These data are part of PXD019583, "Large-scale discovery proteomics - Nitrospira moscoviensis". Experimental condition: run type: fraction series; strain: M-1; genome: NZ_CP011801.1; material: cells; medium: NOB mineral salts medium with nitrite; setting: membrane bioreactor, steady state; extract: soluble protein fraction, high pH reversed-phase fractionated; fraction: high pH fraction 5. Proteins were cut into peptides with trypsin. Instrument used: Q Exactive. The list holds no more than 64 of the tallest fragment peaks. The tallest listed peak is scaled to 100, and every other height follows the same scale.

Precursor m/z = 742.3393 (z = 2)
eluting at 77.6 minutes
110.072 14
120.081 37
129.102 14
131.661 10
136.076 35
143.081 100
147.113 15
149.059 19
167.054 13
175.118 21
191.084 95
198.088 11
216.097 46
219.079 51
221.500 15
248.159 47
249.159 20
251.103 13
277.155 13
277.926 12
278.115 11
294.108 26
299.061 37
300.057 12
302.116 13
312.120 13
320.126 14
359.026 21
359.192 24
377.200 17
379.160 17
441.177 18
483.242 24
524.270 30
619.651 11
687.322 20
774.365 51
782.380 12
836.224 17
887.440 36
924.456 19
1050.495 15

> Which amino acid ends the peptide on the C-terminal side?
Lysine [K].

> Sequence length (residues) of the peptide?
Its length is 12 residues.

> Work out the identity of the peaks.
* 147.113 = y1+
* 248.159 = y2+
* 377.200 = y3+
* 524.270 = y4+
* 687.322 = y5+
* 774.365 = y6+
* 887.440 = y7+
* 1050.495 = y8+
* 219.079 = b2+
* 320.126 = b3+
* 129.102 = y1-H2O+
* 359.192 = y3-H2O+
* 302.116 = b3-H2O+
* 191.084 = a2+
* 198.088 = int. TN-H2O
* 216.097 = int. TN
* 249.159 = int. YI-CO
* 251.103 = int. SY
* 277.155 = int. YI
* 379.160 = int. TNY
* 120.081 = Imm-F
* 136.076 = Imm-Y

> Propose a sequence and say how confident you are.
SMTNYISYFETK
Estimated probability: 0.99

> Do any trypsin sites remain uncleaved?
None present.

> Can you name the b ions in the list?
b2 and b3.